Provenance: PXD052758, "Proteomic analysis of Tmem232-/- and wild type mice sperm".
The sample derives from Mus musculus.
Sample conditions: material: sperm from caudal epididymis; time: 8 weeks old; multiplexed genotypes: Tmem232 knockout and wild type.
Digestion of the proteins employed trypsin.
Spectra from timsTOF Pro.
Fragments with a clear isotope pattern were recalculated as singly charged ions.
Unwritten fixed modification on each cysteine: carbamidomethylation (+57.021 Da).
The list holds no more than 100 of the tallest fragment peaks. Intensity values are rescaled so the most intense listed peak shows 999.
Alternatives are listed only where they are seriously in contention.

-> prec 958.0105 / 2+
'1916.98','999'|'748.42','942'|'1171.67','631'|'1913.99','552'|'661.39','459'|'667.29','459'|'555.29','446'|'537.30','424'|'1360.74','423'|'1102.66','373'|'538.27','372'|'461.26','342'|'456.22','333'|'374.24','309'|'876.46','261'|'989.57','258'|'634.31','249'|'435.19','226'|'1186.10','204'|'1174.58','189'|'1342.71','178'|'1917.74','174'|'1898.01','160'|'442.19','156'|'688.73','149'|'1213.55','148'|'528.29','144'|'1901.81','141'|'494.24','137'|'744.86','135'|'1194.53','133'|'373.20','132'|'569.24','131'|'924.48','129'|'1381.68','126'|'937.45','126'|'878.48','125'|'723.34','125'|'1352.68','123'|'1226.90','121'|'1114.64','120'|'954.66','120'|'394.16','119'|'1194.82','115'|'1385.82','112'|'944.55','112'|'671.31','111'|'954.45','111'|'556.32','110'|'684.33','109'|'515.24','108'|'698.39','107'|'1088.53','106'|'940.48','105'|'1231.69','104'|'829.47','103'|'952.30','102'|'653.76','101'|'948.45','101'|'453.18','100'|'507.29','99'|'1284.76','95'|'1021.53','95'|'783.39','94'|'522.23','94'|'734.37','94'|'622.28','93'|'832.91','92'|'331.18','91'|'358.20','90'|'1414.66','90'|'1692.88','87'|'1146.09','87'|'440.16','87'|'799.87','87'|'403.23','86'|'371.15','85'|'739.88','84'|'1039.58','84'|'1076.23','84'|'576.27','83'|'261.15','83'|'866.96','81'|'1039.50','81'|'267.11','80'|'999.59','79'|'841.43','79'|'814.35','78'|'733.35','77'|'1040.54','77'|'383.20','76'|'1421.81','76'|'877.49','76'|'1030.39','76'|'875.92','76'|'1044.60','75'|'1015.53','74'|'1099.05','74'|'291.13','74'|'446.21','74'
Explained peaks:
y(3)+	261.15
y(4)+	374.24
b(4)+	456.22
y(5)+	461.26
b(5)-NH3+	538.27
b(5)+	555.29
y(7)+	661.39
b(6)-NH3+	667.29
b(6)+	684.33
y(8)+	748.42
y(9)+	876.46
y(10)+	989.57
b(9)-H2O+	1021.53
y(11)+	1102.66
y(12)+	1231.69
y(13)-H2O+	1342.71
y(13)+	1360.74
Suggested sequence: LNNNVEELLQSSLSLGGK
ID confidence: confident
Formula: C81H139N23O30
Theoretical neutral mass: 1914.0058 Da
Share of listed intensity explained: 33%
Organism: Mus musculus
Measured neutral mass: 1914.006 Da